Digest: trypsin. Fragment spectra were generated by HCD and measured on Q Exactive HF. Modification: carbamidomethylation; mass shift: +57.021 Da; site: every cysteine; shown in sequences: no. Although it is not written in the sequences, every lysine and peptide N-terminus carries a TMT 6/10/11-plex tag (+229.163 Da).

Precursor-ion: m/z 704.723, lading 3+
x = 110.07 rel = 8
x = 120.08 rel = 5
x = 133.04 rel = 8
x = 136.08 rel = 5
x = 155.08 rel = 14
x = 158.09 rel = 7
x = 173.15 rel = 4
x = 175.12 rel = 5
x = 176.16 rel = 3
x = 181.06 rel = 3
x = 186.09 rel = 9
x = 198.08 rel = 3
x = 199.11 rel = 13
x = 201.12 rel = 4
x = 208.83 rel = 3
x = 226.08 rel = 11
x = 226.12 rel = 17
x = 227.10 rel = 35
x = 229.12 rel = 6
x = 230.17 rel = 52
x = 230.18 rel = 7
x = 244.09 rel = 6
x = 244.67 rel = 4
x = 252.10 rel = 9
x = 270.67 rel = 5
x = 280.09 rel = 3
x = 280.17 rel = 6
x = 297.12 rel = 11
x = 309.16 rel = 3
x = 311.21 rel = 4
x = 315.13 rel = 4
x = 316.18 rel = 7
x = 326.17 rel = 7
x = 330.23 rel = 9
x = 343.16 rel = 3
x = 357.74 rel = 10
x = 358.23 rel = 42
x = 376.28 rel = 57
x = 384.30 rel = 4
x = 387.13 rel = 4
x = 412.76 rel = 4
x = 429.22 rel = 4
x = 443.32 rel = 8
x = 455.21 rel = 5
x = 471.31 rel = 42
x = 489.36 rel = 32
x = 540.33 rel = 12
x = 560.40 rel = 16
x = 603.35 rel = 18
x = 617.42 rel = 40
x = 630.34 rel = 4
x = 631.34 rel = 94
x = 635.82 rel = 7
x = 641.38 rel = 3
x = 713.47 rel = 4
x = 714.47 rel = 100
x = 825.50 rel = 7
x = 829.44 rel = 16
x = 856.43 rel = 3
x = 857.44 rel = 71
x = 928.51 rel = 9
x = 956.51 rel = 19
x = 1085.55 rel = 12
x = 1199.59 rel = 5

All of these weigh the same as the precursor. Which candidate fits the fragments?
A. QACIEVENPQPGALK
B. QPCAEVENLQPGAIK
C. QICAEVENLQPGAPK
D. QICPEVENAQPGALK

QICPEVENAQPGALK, option D. Matched b and y ions per candidate: 8 for A, 8 for B, 5 for C and 13 for D.

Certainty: 99%
Ions assigned: 376.28 is y1, 489.36 is y2, 560.40 is y3, 617.42 is y4, 714.47 is y5, 357.74 is y5 2+, 358.23 is b1, 471.31 is b2, 631.34 is b3, 857.44 is b5, 956.51 is b6, 1085.55 is b7, 1199.59 is b8, 825.50 is y6-NH3, 330.23 is a1, 443.32 is a2, 603.35 is a3, 829.44 is a5, 928.51 is a6, 155.08 is internal PG, 158.09 is internal NA-CO, 186.09 is internal NA, 199.11 is internal PE-CO, 201.12 is internal EV-CO, 226.08 is internal EN-H2O, 226.12 is internal QP, 227.10 is internal PE, 229.12 is internal EV, 244.09 is internal EN, 297.12 is internal ENA-H2O, 315.13 is internal ENA, 326.17 is internal PEV, 343.16 is internal VEN, 387.13 is internal CPE, 455.21 is internal PEVE, 133.04 is C(cam) immonium, 230.17 is tag ion